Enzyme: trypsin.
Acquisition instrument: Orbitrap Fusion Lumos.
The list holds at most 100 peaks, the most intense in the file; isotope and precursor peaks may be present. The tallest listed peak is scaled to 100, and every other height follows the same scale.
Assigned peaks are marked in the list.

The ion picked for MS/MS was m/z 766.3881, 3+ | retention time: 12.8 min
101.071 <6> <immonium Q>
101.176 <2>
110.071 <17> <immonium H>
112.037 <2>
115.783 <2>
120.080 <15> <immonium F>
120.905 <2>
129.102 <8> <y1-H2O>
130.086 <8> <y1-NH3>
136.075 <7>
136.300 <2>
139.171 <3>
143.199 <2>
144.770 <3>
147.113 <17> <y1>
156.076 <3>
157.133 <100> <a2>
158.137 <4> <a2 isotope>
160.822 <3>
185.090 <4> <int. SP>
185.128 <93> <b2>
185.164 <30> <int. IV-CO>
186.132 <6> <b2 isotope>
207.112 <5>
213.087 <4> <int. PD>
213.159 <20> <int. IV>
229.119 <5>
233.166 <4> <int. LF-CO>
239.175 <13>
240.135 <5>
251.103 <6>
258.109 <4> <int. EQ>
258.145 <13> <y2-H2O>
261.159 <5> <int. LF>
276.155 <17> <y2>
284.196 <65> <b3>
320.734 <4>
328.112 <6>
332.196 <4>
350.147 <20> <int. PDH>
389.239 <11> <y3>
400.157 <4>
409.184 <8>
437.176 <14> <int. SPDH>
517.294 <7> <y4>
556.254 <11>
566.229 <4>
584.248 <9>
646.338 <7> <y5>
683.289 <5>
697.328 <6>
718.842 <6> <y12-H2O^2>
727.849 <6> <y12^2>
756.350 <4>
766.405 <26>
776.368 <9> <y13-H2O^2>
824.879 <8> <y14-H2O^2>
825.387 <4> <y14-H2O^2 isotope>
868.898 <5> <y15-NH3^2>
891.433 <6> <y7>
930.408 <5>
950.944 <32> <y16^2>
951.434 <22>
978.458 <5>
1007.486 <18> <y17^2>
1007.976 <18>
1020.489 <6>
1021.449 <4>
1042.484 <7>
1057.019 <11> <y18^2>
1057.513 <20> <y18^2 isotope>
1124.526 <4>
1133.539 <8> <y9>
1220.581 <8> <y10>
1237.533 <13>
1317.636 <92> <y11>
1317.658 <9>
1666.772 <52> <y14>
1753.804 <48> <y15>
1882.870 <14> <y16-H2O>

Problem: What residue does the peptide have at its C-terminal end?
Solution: Lysine (K)

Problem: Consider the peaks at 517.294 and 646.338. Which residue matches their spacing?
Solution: For a gap of 129.044, the match is glutamate (E), with residue mass 129.043.

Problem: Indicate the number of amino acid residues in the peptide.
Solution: Residue count: 20.

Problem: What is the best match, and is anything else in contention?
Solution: AIVLFSPDHPSLENMEQIEK
Certainty: 99%

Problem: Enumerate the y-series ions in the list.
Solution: y1, y2, y3, y4, y5, y7, y9, y10, y11, y12, y14, y15, y16, y17 and y18.

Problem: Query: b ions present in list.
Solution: b2 and b3.

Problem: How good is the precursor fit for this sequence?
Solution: A theoretical m/z of 766.3876 puts the error at +0.7 ppm.

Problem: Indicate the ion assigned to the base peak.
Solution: m/z 157.133 corresponds to a2, i.e. the first 2 residues (AI), charge 1+, minus CO.